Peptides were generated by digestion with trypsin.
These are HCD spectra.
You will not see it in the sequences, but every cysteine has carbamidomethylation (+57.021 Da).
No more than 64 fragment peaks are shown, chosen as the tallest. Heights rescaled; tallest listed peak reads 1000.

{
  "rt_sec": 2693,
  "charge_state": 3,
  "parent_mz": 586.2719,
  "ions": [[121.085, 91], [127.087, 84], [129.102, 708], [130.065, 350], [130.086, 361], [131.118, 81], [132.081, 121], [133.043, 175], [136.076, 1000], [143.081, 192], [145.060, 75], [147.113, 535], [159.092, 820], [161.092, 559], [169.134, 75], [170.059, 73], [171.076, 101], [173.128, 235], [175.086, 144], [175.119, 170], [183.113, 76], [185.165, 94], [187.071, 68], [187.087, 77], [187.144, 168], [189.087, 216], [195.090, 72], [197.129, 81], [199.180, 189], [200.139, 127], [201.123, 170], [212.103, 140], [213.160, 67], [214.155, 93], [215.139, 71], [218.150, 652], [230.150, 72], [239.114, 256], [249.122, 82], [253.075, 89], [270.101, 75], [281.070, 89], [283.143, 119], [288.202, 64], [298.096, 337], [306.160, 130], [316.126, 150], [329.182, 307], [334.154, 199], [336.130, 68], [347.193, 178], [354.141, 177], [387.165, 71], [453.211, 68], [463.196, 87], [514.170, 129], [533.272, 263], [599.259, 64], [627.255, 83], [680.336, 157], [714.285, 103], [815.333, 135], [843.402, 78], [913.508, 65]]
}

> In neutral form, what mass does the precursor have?
It is 1755.794 Da, since (m/z − 1.00728) × 3 gives that value.

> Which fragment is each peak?
147.11 y1 | 218.15 y2 | 347.19 y3 | 533.27 y4 | 680.34 y5 | 843.40 y6 | 189.09 b2 | 599.26 b5 | 815.33 b7 | 129.10 y1-H2O | 130.09 y1-NH3 | 200.14 y2-H2O | 201.12 y2-NH3 | 329.18 y3-H2O | 171.08 b2-H2O | 161.09 a2 | 239.11 int HT | 270.10 int CH-CO | 298.10 int CH | 306.16 int FW-CO | 334.15 int FW | 336.13 int HTD-H2O | 354.14 int HTD | 387.17 int WEA | 453.21 int HTDV | 463.20 int FWE | 514.17 int CHTD | 133.04 imm(C(cam)) | 136.08 imm(Y) | 159.09 imm(W)

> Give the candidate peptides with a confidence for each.
TSLCHTDVYFWEAK
How sure: 99%

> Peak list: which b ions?
b2, b5 and b7.

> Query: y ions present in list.
y1, y2, y3, y4, y5 and y6.

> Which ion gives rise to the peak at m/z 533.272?
m/z 533.272 is identified as y4, representing the last 4 residues (WEAK), charge 1+.

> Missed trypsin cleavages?
Missed cleavages: none.